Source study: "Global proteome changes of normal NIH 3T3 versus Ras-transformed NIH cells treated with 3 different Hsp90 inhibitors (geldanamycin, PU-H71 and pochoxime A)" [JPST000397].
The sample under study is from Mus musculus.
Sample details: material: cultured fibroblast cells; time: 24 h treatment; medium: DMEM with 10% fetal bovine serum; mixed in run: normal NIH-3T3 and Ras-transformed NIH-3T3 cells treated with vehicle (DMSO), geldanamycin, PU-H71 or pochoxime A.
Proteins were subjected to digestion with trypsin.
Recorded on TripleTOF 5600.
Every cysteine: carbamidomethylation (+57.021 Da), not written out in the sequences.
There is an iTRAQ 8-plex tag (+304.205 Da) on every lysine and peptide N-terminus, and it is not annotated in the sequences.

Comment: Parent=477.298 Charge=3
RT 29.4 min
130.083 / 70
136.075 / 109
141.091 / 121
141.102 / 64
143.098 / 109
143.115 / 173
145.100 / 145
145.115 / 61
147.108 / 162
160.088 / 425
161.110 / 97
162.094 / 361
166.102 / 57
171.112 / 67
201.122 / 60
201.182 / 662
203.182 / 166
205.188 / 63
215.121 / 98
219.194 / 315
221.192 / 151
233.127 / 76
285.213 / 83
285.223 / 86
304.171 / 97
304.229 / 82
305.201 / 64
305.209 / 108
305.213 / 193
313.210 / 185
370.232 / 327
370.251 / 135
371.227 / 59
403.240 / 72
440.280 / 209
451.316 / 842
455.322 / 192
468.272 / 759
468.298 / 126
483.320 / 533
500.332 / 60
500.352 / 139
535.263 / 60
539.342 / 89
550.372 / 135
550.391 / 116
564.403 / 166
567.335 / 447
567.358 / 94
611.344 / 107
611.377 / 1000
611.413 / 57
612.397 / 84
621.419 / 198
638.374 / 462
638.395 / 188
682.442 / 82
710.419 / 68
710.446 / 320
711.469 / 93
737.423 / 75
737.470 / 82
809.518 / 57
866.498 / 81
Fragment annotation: y(1) 451.316, y(2) 564.403, b(1) 468.272, b(2) 567.335, b(3) 638.374, b(5) 866.498, a(1) 440.280, a(2) 539.342, Imm-Y 136.075, intact tag 305.209
Candidates:
#1 YVAVELK: good
Theoretical neutral mass: 1428.8802 Da
Protein match: Protein canopy homolog 3 (Cnpy3, Q9DAU1)
Position in protein: 54-60
Protein's organism: Mus musculus
Order not fixed by the main ion series: V4-E5